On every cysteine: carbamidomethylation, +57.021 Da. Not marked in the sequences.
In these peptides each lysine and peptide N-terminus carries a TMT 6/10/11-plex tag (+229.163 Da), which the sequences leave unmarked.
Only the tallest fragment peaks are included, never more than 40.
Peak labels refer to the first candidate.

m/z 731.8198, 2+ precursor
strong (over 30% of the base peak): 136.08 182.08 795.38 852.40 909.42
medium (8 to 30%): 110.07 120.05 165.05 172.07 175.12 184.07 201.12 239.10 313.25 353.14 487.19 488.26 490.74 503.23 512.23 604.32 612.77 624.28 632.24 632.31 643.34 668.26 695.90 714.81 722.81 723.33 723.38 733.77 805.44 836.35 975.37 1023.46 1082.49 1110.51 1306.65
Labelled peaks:
136.08	imm(Y)
182.08	y1
239.10	y2
353.14	y4
488.26	b4
604.32	a6
632.31	b6
668.26	y9
722.81	precursor-H2O^2
795.38	b7
852.40	b8
909.42	b9
975.37	y12
1023.46	b11
1110.51	b12
Assignment: GGSGGSYGGGGSGGGY
Confidence in the match: 0.99
Monoisotopic mass: 1461.6323 Da | Intensity explained: 55% | Cleavage: one end was not made by the enzyme | Order taken from the database: G1-G4, G5-S6

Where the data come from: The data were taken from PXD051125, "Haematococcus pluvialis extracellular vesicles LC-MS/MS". The study profiles the proteins of extracellular vesicles isolated from the culture medium of the microalga Haematococcus pluvialis at three growth stages (green vegetative motile, green nonmotile, red nonmotile cyst), grown under high light and sodium acetate stress. Two biological replicates per stage were TMT-labelled, pooled, and fractionated by HPLC before LC-MS/MS. The sample: organism: Haematococcus pluvialis; material: extracellular vesicles from culture medium; treatment: high light (350 µmol/m2/s) and sodium acetate (45 mM) stress; extract: exosome protein extraction kit, tryptic peptides; method: TMT labelling, HPLC fractionation, LC-MS/MS. Protein cleavage by trypsin.